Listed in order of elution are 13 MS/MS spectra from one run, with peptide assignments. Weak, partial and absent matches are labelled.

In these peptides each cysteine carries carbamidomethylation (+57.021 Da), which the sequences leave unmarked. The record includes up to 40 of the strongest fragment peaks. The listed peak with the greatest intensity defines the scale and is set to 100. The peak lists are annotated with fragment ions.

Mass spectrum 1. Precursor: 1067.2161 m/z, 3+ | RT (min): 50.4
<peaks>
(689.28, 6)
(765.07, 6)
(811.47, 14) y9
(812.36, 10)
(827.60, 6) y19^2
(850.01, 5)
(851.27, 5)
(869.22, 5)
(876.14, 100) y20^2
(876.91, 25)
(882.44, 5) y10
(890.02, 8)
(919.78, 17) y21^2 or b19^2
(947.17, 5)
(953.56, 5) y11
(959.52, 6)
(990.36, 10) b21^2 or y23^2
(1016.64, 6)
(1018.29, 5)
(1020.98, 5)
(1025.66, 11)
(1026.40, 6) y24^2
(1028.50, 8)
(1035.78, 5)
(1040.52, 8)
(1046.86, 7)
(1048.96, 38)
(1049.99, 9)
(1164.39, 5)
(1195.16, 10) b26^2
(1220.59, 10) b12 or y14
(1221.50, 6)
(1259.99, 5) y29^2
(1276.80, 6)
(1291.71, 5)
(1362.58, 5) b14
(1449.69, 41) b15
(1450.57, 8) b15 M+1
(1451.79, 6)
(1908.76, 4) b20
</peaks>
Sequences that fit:
1. QPEQQAPAPSDAAASPPPPAAPVAAAPAPVAAGTK	very likely, 90%

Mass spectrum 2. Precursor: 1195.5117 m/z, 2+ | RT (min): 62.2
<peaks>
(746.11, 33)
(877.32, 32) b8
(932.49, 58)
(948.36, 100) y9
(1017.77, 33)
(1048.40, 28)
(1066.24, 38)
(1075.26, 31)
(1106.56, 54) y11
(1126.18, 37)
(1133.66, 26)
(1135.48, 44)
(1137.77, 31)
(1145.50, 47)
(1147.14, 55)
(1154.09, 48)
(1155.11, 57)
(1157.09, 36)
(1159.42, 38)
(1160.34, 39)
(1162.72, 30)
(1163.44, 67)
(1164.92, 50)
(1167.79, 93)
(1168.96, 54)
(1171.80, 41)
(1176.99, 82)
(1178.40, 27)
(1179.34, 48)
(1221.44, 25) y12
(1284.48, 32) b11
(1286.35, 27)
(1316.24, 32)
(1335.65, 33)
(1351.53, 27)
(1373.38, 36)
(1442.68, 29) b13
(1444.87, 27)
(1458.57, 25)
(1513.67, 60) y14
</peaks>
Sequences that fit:
1. M[Oxidation]LMDGAIEYEDGTPATEAQM[Oxidation]GK	toss-up, 40%
2. MLM[Oxidation]DGAIEYEDGTPATEAQM[Oxidation]GK	long shot, 20%

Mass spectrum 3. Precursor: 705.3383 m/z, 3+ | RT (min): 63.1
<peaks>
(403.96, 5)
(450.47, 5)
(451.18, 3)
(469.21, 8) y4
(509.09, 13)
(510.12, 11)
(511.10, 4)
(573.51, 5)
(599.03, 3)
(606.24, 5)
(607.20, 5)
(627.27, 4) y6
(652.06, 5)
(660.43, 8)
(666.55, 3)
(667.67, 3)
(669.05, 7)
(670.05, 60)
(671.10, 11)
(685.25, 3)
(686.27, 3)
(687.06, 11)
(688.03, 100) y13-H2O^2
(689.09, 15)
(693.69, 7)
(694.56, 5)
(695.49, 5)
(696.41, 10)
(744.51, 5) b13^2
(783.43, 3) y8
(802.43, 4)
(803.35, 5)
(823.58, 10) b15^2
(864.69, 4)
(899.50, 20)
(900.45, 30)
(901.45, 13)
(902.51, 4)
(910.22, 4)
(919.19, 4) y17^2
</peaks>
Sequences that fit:
1. NYMNAQYFGEIGVGTPPQK	very likely, 90%

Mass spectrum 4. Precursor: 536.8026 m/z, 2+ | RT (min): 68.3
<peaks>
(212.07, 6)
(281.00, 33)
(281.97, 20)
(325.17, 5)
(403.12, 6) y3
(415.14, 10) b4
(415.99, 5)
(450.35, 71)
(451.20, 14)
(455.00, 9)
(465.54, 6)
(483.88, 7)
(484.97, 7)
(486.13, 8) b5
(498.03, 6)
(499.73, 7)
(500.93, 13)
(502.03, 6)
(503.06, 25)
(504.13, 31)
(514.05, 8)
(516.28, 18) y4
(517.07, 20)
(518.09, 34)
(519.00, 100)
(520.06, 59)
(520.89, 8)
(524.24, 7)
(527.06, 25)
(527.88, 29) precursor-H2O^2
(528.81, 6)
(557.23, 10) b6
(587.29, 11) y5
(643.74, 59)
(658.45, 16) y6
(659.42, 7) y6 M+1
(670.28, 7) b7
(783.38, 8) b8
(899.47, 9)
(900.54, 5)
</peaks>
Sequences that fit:
1. SDLVAALLDR	very likely, 90%

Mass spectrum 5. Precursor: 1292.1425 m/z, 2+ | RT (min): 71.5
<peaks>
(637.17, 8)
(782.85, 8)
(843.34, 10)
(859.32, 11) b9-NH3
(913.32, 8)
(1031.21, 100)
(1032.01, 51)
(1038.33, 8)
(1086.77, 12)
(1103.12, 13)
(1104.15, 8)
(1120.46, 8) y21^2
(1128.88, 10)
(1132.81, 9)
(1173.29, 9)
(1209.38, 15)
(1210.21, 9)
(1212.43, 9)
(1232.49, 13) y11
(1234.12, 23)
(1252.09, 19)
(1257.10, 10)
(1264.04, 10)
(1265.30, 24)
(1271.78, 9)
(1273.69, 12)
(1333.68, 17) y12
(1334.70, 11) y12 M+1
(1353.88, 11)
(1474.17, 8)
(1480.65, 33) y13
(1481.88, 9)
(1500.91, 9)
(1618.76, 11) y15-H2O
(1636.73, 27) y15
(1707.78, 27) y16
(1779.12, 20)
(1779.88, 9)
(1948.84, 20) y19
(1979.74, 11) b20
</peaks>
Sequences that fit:
1. ANASQYGLAAGVFTNNLDTANTLTR	very likely, 90%

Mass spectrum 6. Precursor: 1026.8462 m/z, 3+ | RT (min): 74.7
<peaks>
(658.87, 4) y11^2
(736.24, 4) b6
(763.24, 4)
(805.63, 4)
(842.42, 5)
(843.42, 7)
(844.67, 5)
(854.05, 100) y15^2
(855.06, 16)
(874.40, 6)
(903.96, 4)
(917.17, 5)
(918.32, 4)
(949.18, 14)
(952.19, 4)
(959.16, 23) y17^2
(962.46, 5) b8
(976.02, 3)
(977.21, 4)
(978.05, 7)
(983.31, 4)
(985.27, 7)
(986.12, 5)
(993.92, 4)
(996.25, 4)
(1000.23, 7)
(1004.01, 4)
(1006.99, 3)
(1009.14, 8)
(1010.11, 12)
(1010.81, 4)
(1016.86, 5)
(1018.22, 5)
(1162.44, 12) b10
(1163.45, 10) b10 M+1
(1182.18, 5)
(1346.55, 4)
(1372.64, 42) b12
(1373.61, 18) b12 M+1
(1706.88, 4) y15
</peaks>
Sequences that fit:
1. [Gln->pyro-Glu]-QRPLEEPEAEPLPPPVQLGEVDEEELR	very likely, 90%

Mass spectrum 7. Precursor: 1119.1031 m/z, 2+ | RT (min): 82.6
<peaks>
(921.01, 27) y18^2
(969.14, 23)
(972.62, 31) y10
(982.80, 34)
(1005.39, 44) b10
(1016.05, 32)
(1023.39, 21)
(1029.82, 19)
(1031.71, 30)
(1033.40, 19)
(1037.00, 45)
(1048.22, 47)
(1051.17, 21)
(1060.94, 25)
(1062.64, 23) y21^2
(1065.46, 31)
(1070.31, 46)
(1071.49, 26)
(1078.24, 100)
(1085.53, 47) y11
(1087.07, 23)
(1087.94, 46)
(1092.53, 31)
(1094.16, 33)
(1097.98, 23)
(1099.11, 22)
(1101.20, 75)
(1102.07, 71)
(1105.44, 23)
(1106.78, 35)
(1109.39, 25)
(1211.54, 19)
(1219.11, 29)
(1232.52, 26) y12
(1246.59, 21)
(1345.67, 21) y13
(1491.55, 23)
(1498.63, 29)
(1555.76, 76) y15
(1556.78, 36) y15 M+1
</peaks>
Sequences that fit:
1. LPADPSTPIIM[Oxidation]IGPGTGLAPFR	very likely, 90%

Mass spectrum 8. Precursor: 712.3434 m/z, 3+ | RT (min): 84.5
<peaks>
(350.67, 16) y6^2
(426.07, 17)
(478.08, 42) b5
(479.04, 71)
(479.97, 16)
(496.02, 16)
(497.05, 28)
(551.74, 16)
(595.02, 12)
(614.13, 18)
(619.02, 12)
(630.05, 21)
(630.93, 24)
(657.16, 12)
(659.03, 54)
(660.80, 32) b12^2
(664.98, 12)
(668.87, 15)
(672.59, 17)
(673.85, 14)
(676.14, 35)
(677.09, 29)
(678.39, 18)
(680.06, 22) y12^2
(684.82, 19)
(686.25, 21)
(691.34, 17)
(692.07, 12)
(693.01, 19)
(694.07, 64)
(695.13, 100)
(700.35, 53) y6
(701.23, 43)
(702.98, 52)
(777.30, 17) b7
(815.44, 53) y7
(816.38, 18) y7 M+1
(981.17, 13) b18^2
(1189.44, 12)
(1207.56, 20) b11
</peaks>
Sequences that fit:
1. GMTGMLWETSLLDPEEGIR	very likely, 90%

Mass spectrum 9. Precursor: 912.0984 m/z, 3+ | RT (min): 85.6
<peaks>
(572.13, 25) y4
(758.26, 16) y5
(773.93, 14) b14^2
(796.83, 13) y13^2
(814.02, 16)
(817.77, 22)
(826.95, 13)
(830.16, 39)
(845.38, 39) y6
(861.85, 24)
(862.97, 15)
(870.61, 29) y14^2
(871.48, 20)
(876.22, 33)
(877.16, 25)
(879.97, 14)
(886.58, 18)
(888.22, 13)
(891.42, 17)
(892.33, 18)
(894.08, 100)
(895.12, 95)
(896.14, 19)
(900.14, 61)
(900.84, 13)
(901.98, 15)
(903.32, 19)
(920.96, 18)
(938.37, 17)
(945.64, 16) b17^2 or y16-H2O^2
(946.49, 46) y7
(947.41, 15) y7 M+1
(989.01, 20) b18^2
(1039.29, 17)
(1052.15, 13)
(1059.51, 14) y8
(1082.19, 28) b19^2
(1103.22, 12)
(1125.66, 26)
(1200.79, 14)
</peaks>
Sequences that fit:
1. DYKEPPPAPFFEAGELTSWSFYR	very likely, 90%

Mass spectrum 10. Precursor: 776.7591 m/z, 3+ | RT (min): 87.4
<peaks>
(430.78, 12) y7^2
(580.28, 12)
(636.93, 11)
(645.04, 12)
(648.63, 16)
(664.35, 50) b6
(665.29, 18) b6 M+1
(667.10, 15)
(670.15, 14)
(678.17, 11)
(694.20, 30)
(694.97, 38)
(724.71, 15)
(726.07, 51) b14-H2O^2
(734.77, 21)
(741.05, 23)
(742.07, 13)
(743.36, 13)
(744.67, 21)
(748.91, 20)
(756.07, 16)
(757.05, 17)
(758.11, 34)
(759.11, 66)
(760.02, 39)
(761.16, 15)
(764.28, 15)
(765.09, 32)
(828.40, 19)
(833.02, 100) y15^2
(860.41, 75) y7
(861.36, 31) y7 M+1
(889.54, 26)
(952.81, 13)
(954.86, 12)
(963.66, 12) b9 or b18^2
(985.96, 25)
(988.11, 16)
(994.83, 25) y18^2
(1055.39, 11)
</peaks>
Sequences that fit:
1. LNLPILPTTTIGSFPQTMDLR	very likely, 90%

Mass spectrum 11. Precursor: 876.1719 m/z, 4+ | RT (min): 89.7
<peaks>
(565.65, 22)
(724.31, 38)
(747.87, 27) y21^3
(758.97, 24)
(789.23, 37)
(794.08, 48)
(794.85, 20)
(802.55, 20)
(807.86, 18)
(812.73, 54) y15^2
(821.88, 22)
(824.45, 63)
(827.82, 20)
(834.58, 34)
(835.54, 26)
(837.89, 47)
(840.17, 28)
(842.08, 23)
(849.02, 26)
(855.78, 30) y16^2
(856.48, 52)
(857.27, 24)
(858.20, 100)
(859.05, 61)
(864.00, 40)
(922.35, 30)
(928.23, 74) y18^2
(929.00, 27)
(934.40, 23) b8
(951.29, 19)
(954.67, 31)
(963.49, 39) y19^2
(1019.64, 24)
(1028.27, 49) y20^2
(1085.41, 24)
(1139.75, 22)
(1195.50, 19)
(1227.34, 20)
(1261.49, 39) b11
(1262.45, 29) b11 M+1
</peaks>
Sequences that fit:
1. DPDYEQGETLLWEASGSPLIPLSEFSHPSTAK	very likely, 90%

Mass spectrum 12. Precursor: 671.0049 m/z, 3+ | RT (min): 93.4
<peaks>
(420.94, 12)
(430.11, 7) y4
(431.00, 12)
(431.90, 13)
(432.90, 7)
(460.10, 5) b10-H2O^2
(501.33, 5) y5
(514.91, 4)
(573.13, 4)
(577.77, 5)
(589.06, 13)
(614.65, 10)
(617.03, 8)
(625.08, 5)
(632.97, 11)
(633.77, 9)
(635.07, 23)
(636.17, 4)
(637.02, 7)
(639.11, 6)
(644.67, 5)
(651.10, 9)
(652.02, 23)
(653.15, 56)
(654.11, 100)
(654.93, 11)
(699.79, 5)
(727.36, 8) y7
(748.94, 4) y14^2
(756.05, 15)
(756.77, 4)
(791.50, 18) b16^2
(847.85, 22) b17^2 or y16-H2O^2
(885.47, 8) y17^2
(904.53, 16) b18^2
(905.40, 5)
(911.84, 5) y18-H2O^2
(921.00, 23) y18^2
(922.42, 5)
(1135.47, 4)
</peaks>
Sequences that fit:
1. AVAGDTSGDYESMLLALLGK	very likely, 90%

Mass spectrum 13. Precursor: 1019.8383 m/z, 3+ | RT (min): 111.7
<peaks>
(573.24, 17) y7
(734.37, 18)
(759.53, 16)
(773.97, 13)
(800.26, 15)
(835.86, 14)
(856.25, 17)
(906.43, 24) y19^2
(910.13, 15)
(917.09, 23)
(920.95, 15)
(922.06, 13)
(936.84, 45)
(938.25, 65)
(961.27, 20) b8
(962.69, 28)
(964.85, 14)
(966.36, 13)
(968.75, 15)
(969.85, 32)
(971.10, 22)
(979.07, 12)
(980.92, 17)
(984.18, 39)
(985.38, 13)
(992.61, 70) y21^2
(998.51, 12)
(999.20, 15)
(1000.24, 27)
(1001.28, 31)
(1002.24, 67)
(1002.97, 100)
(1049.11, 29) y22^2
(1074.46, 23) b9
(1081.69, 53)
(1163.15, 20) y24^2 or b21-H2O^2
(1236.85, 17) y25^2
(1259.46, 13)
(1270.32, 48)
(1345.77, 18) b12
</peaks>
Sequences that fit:
1. [Acetyl]-TSLNQFDLLGDVDNDDPSQLLAAAAAAAAK	toss-up, 60%

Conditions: Only two runs are present: one labelled as a control and one labelled 'PDSSalt', probably a salt treatment or a different sample type. Protease for the digest: trypsin. Acquired with CID fragmentation. MS2 resolution: low (0.5 m/z tolerance).